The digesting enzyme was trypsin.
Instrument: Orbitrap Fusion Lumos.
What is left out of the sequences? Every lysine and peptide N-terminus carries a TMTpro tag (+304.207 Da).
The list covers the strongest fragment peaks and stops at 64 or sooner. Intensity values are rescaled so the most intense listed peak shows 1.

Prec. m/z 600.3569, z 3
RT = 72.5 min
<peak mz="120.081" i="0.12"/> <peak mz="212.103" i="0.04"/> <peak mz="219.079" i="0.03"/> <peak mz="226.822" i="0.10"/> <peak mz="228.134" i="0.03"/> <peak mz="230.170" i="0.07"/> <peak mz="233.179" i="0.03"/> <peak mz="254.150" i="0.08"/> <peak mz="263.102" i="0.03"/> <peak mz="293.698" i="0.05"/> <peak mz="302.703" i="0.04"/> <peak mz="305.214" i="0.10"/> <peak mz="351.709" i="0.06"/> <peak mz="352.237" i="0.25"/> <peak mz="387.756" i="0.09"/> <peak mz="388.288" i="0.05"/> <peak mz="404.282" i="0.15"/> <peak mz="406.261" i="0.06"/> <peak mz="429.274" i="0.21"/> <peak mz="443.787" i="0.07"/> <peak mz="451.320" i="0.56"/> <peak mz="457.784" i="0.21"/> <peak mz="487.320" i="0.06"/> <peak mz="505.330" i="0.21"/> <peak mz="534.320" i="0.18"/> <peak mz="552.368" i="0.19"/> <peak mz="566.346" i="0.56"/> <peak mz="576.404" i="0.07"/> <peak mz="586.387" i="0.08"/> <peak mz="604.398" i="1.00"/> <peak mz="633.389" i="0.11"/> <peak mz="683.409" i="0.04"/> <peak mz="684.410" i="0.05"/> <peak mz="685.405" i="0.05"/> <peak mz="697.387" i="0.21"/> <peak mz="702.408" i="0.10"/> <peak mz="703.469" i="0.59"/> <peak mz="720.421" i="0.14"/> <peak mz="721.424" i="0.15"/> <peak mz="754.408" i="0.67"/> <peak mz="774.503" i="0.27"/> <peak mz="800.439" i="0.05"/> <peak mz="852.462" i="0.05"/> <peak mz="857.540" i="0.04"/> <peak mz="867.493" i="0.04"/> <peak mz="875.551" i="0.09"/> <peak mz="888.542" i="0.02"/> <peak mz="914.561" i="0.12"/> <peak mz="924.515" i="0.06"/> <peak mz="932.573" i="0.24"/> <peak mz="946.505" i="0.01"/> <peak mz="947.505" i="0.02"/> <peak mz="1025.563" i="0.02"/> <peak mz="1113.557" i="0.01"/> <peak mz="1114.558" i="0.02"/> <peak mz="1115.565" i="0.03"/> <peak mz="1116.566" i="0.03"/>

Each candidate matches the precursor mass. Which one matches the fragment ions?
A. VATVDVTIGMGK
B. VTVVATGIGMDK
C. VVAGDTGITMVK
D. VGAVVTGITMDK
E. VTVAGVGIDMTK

The answer is B, VTVVATGIGMDK. Match counts for b and y ions: 2 for A, 14 for B, 2 for C, 5 for D and 7 for E.

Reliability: firm
Labelled peaks:
228.13 → internal GIG
305.21 → cleaved tag
404.28 → b(1)
451.32 → y(1)
487.32 → b(2)-H2O
505.33 → b(2)
566.35 → y(2)
576.40 → a(3)
586.39 → b(3)-H2O
604.40 → b(3)
697.39 → y(3)
703.47 → b(4)
754.41 → y(4)
774.50 → b(5)
857.54 → b(6)-H2O
867.49 → y(5)
875.55 → b(6)
914.56 → b(7)-H2O
924.52 → y(6)
932.57 → b(7)
1025.56 → y(7)
Looks chimeric with: TQVSMFDMTK (3+, m/z 599.32): b(2) 534.32, y(2) 552.37, b(3) 633.39, y(3) 683.41, b(4) 720.42, b(7) 1113.56